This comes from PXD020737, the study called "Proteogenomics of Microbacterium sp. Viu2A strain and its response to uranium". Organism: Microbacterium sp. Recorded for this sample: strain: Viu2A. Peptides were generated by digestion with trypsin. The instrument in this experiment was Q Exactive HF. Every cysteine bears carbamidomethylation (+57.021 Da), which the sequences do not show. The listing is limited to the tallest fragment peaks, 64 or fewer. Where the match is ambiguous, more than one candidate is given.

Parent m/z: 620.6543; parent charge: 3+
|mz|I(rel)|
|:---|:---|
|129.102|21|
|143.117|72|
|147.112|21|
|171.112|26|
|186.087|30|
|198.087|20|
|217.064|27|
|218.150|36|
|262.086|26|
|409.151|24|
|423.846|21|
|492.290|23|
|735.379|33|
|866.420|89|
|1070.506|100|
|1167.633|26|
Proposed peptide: M[Oxidation]NFGQVLETHLGWIAK (fairly high)
Modifications: oxidation on M1 | Chemical formula: C85H130N22O23S | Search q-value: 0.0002 | Observed mass: 1858.941 Da | Order not fixed by the main ion series: M1-N2, G4-V6, L7-I14
Explained peaks: 218.150 = y2, 262.086 = b2, 1167.633 = y10, 409.151 = b3, 129.102 = y1-H2O, 147.112 = y1, 198.087 = b2-CH4SO